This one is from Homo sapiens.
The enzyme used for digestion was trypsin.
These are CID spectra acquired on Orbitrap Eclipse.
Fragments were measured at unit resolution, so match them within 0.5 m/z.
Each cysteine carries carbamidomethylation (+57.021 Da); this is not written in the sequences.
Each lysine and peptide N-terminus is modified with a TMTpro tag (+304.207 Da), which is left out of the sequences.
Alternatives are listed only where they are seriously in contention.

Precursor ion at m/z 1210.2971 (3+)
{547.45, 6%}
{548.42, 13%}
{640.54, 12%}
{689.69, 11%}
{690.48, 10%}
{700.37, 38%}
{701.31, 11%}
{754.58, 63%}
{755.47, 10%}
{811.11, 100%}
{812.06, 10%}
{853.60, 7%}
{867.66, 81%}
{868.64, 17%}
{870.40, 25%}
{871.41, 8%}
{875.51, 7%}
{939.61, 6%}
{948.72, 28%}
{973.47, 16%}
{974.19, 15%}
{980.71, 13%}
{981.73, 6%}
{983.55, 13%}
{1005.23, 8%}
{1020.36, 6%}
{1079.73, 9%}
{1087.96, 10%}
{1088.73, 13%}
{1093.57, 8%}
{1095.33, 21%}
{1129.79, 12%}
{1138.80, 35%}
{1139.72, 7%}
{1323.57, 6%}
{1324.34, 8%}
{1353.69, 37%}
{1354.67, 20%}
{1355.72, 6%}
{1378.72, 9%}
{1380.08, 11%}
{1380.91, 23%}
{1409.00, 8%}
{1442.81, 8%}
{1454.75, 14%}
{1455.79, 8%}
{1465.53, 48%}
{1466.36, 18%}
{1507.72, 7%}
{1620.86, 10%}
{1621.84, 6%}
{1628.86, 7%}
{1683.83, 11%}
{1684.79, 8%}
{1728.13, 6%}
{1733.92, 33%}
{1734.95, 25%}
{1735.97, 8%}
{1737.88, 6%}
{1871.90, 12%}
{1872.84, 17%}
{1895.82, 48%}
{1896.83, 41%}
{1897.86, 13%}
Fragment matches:
b6++: 547.45
b7++: 640.54
y6: 700.37
y6 13C: 701.31
b9++: 754.58
b10++: 811.11
b11++: 867.66
y8: 870.40
y8 13C: 871.41
y17-H2O++: 939.61
y17++: 948.72
b13++: 973.47
y9: 983.55
y18++: 1005.23
b15++: 1087.96
b6: 1093.57
b16-H2O++: 1129.79
b16++: 1138.80
y12: 1353.69
y12 13C: 1354.67
b8: 1378.72
b20++: 1380.08
b21++: 1409.00
y13: 1454.75
b22++: 1465.53
b9: 1507.72
b10: 1620.86
b10 13C: 1621.84
y15: 1683.83
y15 13C: 1684.79
b27++: 1728.13
b11: 1733.92
b11 13C: 1734.95
y17: 1895.82
y17 13C: 1896.83
Suggested sequence: REEFVQWVELLPDTQTPSWLGLPNNAER - 99%
Explained intensity: 72%; Bond coverage: 14 of 27; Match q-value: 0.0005; Protein: Cytoplasmic dynein 1 heavy chain 1 (DYNC1H1, Q14204); Residues: 4302-4329; Organism: Homo sapiens